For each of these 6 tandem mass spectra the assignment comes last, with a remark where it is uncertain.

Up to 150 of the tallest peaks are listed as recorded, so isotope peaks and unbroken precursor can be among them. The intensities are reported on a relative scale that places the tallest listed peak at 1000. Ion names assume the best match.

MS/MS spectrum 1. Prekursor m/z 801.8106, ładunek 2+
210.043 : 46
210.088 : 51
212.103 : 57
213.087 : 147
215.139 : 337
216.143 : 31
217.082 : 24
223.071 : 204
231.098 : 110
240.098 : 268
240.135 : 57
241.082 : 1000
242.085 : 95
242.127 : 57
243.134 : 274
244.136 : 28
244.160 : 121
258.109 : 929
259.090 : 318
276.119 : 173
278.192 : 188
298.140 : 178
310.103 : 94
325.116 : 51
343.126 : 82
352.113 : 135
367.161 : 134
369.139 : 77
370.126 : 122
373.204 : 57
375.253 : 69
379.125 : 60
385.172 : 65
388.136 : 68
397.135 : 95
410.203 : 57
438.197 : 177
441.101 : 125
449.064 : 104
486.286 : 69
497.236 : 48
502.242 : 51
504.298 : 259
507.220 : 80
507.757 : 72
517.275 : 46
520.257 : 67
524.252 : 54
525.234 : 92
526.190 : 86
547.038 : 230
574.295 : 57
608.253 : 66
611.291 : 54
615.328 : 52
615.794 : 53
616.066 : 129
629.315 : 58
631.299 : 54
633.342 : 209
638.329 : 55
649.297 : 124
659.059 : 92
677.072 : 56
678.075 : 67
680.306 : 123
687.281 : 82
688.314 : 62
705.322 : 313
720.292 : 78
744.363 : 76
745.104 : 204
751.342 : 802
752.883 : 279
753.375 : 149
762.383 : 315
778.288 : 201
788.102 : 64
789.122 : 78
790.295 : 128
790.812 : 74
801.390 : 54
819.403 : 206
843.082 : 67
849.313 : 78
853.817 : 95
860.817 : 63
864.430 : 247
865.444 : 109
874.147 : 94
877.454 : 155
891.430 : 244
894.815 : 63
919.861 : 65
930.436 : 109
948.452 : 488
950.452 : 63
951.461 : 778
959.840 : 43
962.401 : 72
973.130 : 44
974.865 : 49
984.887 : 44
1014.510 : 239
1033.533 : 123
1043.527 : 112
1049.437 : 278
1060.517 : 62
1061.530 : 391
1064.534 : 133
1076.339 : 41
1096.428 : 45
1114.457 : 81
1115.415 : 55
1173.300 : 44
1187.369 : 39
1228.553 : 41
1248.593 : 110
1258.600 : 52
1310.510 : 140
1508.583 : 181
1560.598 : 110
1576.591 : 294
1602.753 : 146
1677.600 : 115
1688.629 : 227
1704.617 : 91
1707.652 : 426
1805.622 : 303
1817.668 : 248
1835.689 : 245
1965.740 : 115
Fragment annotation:
mz,ion
343.126,b4-H3PO4
441.101,b4
507.220,y4-NH3
524.252,y4
680.306,y6-H3PO4
751.342,y7-H3PO4
778.288,y6
849.313,y7
864.430,y8-H3PO4
951.461,y9-H3PO4
962.401,y8
1049.437,y9
1064.534,y10-H3PO4
Candidate: AS[+79.9663]SDLSIASS[+79.9663]EEDK[+4.0251] - unlikely; AS[+79.9663]SDLSIAS[+79.9663]SEEDK[+4.0251] - unlikely; ASS[+79.9663]DLSIASS[+79.9663]EEDK[+4.0251] - unlikely; ASS[+79.9663]DLSIAS[+79.9663]SEEDK[+4.0251] - unlikely
The site of the modification is ambiguous.
Taxon: Homo sapiens

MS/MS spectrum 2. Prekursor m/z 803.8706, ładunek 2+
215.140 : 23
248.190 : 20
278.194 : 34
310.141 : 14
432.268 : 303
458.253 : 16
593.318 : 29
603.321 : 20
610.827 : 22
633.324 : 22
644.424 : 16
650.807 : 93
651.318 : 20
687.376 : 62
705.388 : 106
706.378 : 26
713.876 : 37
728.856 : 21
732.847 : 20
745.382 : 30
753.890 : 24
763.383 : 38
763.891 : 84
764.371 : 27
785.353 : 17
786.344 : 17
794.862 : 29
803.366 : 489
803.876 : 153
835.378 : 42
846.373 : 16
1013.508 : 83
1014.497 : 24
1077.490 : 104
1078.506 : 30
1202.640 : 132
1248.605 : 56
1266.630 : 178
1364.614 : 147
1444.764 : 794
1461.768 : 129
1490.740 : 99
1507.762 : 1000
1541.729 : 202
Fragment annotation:
mz,ion
215.140,a2
278.194,y2
432.268,y4
794.862,parent-H2O²⁺
803.876,parent²⁺
1077.490,b9-H3PO4
1266.630,y11-H3PO4
1364.614,y11
Candidate: LEPM[+15.9949]ETER[+6.0201]S[+79.9663]PGPR[+6.0201] - possible

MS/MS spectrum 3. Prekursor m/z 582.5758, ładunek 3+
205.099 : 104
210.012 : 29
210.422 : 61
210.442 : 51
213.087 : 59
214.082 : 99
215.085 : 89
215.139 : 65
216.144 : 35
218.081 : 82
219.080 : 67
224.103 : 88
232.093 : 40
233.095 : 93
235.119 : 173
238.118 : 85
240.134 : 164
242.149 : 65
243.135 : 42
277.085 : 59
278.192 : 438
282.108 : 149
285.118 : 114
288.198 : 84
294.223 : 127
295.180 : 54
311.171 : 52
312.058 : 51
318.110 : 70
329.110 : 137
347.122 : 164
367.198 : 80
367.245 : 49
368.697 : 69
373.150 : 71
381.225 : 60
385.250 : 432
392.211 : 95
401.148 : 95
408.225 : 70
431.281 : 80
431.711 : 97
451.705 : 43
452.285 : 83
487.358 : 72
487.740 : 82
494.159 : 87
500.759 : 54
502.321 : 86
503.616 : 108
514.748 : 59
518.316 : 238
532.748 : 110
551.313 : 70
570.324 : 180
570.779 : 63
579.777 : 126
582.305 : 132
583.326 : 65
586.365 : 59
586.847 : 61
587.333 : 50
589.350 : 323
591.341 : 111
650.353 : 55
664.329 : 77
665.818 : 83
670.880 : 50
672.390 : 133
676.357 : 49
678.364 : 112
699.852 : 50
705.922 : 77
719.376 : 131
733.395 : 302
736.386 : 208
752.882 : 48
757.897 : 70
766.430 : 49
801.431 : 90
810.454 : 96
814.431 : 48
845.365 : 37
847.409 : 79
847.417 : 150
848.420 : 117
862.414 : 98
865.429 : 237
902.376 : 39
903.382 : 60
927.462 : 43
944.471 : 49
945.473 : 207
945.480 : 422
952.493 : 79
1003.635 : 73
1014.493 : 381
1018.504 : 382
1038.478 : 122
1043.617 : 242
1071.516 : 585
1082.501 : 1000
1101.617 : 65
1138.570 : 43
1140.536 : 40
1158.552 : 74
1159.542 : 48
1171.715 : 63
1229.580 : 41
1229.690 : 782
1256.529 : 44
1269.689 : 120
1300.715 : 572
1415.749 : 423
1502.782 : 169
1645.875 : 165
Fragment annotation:
mz,ion
288.198,y2
318.110,b3
367.198,y6²⁺
385.250,y3
401.148,b4-H2O
570.324,y5
579.777,y11-H3PO4²⁺
665.818,y13-H3PO4²⁺
733.395,y6
927.462,y8-H2O
945.473,y8
1014.493,y9-H3PO4
1071.516,y10-H3PO4
1158.552,y11-H3PO4
1229.580,y12-H3PO4
1256.529,y11
Candidate: ADMTASGS[+79.9663]PDYGQPHK[+4.0251] - likely; ADMTAS[+79.9663]GSPDYGQPHK[+4.0251] - unlikely
The site of the modification is ambiguous.
Taxon: Homo sapiens

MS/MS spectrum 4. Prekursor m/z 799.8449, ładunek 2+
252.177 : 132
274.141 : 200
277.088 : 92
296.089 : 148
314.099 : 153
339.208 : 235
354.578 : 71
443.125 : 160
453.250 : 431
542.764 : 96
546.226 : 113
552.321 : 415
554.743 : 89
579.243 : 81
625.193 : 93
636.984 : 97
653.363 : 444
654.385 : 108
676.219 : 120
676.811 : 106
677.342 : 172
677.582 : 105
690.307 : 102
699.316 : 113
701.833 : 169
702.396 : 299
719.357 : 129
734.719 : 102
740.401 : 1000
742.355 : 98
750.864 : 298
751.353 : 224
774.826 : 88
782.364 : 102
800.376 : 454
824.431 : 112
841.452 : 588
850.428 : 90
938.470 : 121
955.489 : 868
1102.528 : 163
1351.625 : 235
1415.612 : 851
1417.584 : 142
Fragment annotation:
mz,ion
252.177,y2
277.088,internal EM[+15.9949]
339.208,y3
453.250,y4
542.764,y10-H2O²⁺
546.226,b5-H3PO4
552.321,y5
653.363,y6
740.401,y7
750.864,parent-H3PO4²⁺
824.431,y8-NH3
841.452,y8
938.470,y9-NH3
955.489,y9
1102.528,y10
Candidate: LS[+79.9663]SEM[+15.9949]NTSTVNSAR[+6.0201] - possible; LSS[+79.9663]EM[+15.9949]NTSTVNSAR[+6.0201] - possible
The site of the modification is ambiguous.
Taxon: Homo sapiens

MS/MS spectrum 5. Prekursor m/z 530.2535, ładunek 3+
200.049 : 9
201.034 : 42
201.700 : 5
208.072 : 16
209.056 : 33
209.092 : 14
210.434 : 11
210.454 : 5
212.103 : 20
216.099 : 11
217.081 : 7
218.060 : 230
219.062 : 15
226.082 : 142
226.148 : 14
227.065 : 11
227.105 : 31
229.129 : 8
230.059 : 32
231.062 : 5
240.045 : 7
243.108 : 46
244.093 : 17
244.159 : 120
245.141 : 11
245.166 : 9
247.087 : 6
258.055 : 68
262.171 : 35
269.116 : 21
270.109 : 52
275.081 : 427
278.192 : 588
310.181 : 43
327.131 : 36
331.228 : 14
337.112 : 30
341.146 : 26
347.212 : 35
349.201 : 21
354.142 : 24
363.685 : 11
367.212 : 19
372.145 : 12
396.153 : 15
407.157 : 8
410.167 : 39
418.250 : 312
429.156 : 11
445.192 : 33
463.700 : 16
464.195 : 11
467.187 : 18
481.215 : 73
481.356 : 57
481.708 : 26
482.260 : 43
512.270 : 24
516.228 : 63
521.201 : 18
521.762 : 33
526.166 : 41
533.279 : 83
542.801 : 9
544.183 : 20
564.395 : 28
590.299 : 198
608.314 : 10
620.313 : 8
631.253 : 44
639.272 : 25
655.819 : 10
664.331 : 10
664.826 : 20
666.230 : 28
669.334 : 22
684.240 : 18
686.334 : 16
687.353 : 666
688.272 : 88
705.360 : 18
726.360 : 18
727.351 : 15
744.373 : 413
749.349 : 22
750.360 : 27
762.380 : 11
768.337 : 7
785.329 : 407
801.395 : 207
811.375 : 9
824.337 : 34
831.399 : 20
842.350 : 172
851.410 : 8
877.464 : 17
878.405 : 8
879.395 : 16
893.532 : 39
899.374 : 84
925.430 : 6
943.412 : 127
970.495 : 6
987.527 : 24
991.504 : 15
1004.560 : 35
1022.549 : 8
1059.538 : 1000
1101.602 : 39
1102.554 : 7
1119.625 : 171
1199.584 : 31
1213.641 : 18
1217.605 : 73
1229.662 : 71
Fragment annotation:
mz,ion
216.099,a2
226.082,b2-H2O
227.065,b2-NH3
244.093,b2
354.142,b3-H2O
372.145,b3
481.356,y4
564.395,y5-H3PO4
664.331,y11-H2O²⁺
664.826,y11-NH3²⁺
877.464,y7
893.532,y8-H3PO4
991.504,y8
1102.554,y9-H2O
1119.625,y10-H3PO4
1199.584,y10-H2O
1217.605,y10
Candidate: ENQPENSQT[+79.9663]PTK[+4.0251]K[+4.0251] - likely; ENQPENS[+79.9663]QTPTK[+4.0251]K[+4.0251] - unlikely
The site of the modification is ambiguous.

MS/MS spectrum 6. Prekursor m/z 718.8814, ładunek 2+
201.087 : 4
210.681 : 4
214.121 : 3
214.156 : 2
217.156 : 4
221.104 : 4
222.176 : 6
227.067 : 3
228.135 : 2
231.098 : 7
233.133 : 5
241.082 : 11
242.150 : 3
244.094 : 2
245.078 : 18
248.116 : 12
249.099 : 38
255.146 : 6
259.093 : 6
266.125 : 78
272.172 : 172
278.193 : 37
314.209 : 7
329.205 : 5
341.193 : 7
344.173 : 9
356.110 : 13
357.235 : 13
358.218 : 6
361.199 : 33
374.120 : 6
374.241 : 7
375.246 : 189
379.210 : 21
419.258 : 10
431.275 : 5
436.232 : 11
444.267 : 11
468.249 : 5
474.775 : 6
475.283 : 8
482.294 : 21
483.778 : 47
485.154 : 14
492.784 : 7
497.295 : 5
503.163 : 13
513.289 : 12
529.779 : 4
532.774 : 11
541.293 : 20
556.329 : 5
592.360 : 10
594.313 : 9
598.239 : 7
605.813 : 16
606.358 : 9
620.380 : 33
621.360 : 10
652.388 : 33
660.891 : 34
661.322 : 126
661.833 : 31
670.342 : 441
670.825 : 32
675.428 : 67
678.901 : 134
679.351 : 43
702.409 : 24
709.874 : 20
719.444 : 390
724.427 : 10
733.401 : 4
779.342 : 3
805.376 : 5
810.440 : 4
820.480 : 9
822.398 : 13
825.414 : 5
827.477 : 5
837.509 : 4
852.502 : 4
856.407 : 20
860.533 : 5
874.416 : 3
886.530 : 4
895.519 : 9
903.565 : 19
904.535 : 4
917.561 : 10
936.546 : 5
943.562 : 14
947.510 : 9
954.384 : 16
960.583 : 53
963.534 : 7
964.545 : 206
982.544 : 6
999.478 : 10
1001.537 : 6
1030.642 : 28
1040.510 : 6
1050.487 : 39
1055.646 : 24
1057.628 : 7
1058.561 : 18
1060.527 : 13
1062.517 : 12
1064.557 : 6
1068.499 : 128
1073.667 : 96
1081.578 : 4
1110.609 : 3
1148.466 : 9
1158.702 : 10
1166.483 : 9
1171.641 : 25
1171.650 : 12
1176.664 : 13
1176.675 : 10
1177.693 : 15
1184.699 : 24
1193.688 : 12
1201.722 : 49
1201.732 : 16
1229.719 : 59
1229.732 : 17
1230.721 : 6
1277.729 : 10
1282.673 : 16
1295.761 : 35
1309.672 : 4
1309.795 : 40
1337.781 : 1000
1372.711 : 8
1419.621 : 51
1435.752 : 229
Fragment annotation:
mz,ion
248.116,b2-H2O
249.099,b2-NH3
266.125,b2
278.193,y2
357.235,y3-H2O
358.218,y3-NH3
361.199,b3-H2O
375.246,y3
379.210,b3
436.232,b4
444.267,y4-H3PO4
529.779,y9²⁺
709.874,parent-H2O²⁺
733.401,b7
895.519,b8
903.565,y8-H3PO4
960.583,y9-H3PO4
964.545,b9-H3PO4
1001.537,y8
1058.561,y9
1062.517,b9
1073.667,y10-H3PO4
1171.641,y10
1201.722,y11-H3PO4
1282.673,y11-NH3
Candidate: HQLGPSLR[+6.0201]S[+79.9663]PPR[+6.0201] - probable
Mass error: -0.4 ppm; Taxon: Homo sapiens

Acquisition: Source species: Homo sapiens. The digestion used trypsin. Analysis was carried out on Q Exactive HF-X. Note that fragments of known charge are reported as if singly charged.